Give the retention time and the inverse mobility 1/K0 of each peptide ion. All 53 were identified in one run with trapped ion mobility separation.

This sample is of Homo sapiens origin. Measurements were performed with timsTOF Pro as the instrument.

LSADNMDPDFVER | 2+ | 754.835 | 54.9 min | 0.998
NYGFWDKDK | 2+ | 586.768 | 37.1 min | 0.905
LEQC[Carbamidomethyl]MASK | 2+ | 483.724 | 15.4 min | 0.828
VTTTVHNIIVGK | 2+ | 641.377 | 35.9 min | 0.967
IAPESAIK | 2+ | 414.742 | 23.0 min | 0.770
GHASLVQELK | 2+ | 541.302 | 29.6 min | 0.884
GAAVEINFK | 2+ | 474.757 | 44.6 min | 0.814
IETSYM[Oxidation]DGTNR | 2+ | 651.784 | 23.7 min | 0.917
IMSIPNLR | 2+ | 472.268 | 55.0 min | 0.811
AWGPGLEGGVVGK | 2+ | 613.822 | 52.9 min | 0.906
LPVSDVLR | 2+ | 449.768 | 48.2 min | 0.808
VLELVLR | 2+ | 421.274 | 59.2 min | 0.788
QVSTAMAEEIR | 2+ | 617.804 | 40.0 min | 0.905
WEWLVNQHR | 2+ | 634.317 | 50.6 min | 0.934
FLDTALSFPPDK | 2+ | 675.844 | 71.4 min | 0.947
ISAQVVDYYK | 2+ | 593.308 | 46.1 min | 0.902
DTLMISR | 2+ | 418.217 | 37.0 min | 0.780
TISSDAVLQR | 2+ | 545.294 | 35.6 min | 0.875
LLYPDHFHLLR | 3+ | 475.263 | 57.9 min | 0.804
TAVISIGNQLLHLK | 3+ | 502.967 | 71.8 min | 0.841
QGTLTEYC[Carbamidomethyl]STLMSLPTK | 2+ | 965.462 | 72.2 min | 1.165
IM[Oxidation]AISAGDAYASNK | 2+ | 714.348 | 37.5 min | 0.991
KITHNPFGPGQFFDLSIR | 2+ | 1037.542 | 72.3 min | 1.192
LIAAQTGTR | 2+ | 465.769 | 21.3 min | 0.792
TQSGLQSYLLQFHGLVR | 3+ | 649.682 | 79.5 min | 0.909
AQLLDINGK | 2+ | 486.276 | 50.2 min | 0.831
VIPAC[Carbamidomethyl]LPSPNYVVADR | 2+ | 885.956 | 66.7 min | 1.092
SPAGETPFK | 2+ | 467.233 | 27.7 min | 0.801
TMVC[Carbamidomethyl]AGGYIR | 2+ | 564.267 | 40.0 min | 0.887
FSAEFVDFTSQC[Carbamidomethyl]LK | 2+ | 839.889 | 75.3 min | 1.057
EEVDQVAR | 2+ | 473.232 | 20.7 min | 0.798
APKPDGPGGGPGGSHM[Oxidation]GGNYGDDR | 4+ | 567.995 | 19.9 min | 0.856
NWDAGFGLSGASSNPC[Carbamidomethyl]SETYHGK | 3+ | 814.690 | 54.8 min | 0.934
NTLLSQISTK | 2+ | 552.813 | 46.8 min | 0.886
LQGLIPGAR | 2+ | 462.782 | 44.3 min | 0.802
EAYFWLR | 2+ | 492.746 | 65.5 min | 0.835
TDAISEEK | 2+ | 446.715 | 12.5 min | 0.789
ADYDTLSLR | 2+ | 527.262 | 45.9 min | 0.860
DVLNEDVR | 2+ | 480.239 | 35.0 min | 0.825
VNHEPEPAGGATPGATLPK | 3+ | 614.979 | 34.6 min | 0.855
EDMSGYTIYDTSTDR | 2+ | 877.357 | 50.9 min | 1.079
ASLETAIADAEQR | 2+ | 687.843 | 54.6 min | 0.987
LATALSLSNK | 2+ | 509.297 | 41.0 min | 0.845
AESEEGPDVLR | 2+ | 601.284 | 33.9 min | 0.877
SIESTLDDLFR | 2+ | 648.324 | 87.4 min | 0.925
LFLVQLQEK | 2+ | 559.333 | 64.3 min | 0.906
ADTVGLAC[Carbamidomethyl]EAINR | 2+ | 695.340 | 47.0 min | 0.959
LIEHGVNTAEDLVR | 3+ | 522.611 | 45.7 min | 0.780
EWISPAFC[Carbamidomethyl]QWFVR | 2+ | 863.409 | 95.3 min | 1.076
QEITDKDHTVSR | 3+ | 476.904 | 15.7 min | 0.792
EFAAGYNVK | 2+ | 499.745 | 34.5 min | 0.830
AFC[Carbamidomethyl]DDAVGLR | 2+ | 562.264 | 44.3 min | 0.877
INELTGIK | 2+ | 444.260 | 35.2 min | 0.801